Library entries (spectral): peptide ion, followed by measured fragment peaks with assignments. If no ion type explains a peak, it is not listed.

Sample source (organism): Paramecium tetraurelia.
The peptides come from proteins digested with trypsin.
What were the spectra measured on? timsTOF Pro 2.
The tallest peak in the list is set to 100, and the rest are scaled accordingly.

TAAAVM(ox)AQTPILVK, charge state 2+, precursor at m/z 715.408
147.112|36.5 "y1"
173.092|50.0 "b2"
244.128|66.5 "b3"
246.180|36.0 "y2"
315.165|78.8 "b4"
569.400|61.4 "y5"
670.444|51.4 "y6"
869.541|97.3 "y8"
1016.577|100.0 "y9"
Probability: 99%

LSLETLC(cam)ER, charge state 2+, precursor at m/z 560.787
158.092|12.1 "y1-NH3"
173.128|39.7 "a2"
175.118|23.8 "y1"
201.123|31.7 "b2"
464.192|13.0 "y3"
678.323|100.0 "y5"
807.365|92.6 "y6"
920.447|55.1 "y7"
1007.485|67.5 "y8"
Probability: 99%